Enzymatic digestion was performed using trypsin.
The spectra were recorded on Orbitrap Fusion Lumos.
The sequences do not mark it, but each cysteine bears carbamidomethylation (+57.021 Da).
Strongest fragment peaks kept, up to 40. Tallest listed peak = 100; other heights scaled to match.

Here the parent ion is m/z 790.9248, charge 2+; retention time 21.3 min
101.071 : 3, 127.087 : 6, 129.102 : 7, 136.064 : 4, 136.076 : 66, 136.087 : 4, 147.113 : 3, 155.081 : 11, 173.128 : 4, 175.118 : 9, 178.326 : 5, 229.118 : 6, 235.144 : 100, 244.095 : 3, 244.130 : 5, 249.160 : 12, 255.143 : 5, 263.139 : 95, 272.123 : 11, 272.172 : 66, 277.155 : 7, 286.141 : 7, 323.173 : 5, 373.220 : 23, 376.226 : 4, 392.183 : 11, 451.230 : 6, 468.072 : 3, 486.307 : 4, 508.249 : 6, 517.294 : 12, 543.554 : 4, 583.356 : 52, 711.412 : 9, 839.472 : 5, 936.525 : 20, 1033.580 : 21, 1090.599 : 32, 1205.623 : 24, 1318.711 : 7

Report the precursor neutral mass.
1579.835 Da, the result of (m/z minus 1.00728) times 2.

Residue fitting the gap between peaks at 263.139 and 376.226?
Observed 113.087, residue mass 113.084, matched to leucine or isoleucine (L/I).

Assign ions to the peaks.
235.144,a2
263.139,b2
272.172,y2
136.076,imm. Y
583.356,y5
1090.599,y10
1205.623,y11
373.220,y3
1033.580,y9
936.525,y8
517.294,y9++
249.160,int YL-CO
155.081,int GP
392.183,int YLD
175.118,y1
711.412,y6
286.141,int LDG
1318.711,y12
277.155,int YL
451.230,int PPQQ
127.087,int GP-CO
229.118,int LD
255.143,y2-NH3
839.472,y7
323.173,int PPQ
486.307,y4
376.226,b3
101.071,imm. Q

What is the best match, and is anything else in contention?
VYLDGPPQQPLTPR (0.99)